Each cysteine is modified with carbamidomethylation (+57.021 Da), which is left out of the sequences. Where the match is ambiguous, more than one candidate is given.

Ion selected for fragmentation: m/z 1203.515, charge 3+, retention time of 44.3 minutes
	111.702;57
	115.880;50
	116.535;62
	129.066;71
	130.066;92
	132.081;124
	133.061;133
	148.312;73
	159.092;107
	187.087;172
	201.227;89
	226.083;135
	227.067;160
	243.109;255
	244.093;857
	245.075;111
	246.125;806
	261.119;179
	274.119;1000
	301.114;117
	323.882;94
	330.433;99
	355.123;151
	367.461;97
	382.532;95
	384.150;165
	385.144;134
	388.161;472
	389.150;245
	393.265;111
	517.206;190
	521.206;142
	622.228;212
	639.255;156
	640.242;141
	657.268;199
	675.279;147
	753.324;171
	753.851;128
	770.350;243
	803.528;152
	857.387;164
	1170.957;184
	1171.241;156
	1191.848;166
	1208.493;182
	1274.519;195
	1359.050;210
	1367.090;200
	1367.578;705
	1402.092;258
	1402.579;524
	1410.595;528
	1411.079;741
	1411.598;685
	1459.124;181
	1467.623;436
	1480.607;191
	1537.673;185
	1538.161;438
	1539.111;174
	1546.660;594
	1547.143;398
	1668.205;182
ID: SWNEGTLSGQ[Deamidated]SSESGIEEELHHESGQYQMEQN [low] or SWNEGTLSGQSSESGIEEELHHESGQ[Deamidated]YQMEQN [very low] or SWNEGTLSGQSSESGIEEELHHESGQYQMEQN selected as M+1 [very low] or SWNEGTLSGQSSESGIEEELHHESGQYQ[Deamidated]MEQN [very low]
Precursor neutral mass: 3607.523 Da
Ion assignments for the first candidate: 133.06 (y1), 159.09 (immonium W), 243.11 (y2-H2O), 244.09 (y2-NH3), 246.13 (a2), 261.12 (y2), 274.12 (b2), 301.11 (internal-NEG), 388.16 (b3), 389.15 (internal-QME), 517.21 (b4), 521.21 (y4), 657.27 (b6-H2O), 675.28 (b6), 770.35 (b7-H2O), 857.39 (b8-H2O), 1274.52 (y22^2), 1359.05 (y24-NH3^2), 1367.58 (y24^2), 1402.09 (y25-H2O^2), 1402.58 (y25-NH3^2), 1411.08 (y25^2), 1459.12 (y26-NH3^2), 1467.62 (y26^2), 1480.61 (b27^2), 1537.67 (y28-H2O^2), 1538.16 (y28-NH3^2), 1546.66 (y28^2), 1668.21 (y30^2)

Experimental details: In terms of species, the sample is from Homo sapiens. Fragmentation was done with HCD.